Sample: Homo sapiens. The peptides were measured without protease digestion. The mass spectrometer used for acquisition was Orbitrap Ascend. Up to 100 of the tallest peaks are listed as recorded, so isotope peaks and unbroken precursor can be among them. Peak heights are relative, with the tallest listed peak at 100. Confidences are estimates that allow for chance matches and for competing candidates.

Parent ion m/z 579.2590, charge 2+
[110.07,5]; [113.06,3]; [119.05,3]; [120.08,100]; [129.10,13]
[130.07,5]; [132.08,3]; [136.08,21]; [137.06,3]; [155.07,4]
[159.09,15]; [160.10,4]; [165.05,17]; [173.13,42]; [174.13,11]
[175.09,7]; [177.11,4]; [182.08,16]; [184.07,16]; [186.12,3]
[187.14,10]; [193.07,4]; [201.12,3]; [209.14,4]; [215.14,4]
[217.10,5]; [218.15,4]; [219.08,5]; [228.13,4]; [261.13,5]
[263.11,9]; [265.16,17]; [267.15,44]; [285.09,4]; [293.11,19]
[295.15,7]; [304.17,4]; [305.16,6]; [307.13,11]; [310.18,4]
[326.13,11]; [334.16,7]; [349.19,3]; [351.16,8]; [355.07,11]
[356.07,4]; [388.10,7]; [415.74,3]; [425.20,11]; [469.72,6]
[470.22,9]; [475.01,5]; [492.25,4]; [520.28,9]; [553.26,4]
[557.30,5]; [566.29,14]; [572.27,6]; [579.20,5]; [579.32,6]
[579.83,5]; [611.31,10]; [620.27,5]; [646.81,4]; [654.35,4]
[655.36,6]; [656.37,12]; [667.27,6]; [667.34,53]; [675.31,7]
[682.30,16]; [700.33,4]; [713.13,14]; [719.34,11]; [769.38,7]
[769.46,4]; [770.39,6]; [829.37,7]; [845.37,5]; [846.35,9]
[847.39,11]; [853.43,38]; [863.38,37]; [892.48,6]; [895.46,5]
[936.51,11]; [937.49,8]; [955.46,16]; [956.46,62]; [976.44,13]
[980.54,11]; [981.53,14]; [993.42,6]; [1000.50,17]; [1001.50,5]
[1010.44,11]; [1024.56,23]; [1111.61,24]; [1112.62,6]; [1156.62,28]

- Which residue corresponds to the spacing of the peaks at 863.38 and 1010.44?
  Peak-to-peak difference 147.06; matches phenylalanine (F), residue mass 147.07.

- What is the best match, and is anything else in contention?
  FFGMHVQEY [confident]

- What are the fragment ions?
  110.07 imm H | 120.08 imm F | 136.08 imm Y | 182.08 y1 | 267.15 a2 | 293.11 y2-H2O | 295.15 b2 | 326.13 int(GMH) | 334.16 b3-H2O | 351.16 b6-H2O 2+ | 425.20 int(GMHV) | 620.27 b5 | 675.31 y5 | 719.34 b6 | 845.37 y7-H2O | 846.35 y7-NH3 | 847.39 b7 | 863.38 y7 | 976.44 b8 | 993.42 y8-NH3 | 1010.44 y8

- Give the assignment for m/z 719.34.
  The peak at m/z 719.34 is b6: the first 6 residues (FFGMHV), charge 1+.

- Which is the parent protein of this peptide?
  Histone acetyltransferase p300 (EP300, Q09472), residues 1373 to 1381 (not unique: other genes encoding it, 1).

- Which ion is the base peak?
  At m/z 120.08: imm F, corresponding to the immonium ion of phenylalanine.